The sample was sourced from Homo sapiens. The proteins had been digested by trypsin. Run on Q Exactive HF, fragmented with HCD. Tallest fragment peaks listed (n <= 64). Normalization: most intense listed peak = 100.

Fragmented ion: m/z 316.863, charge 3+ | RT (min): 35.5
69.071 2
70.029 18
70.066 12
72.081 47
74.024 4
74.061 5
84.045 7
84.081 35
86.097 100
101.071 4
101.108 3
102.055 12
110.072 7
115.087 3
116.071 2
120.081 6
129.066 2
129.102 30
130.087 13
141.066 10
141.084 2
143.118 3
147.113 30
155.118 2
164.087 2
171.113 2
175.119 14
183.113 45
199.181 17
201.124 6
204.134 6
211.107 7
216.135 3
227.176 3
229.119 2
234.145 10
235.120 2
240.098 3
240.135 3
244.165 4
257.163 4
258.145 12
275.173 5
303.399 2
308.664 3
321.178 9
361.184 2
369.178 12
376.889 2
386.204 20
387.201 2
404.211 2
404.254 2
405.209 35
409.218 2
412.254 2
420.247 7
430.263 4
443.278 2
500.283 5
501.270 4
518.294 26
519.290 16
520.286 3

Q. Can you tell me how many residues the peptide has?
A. The peptide has 9 residues.

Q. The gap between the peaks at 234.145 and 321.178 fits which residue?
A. Gap of 87.033 observed, consistent with residue mass 87.032 for serine (S).

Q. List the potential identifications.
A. KISTVVSSK (prob. 0.99)

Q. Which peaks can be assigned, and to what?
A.
| m/z | ion |
|---|---|
| 72.08 | imm(V) |
| 74.06 | y1^2 |
| 84.08 | imm(K-NH3) |
| 86.10 | imm(L/I) |
| 101.11 | a1 |
| 129.10 | y1-H2O |
| 130.09 | y1-NH3 |
| 147.11 | y1 |
| 216.14 | y2-H2O |
| 234.15 | y2 |
| 321.18 | y3 |
| 412.25 | b4-H2O |
| 420.25 | y4 |
| 430.26 | b4 |

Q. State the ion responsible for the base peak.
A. m/z: 86.097 | Ion: imm(L/I) | Description: the immonium ion of leucine or isoleucine

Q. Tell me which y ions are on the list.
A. y1, y2, y3 and y4.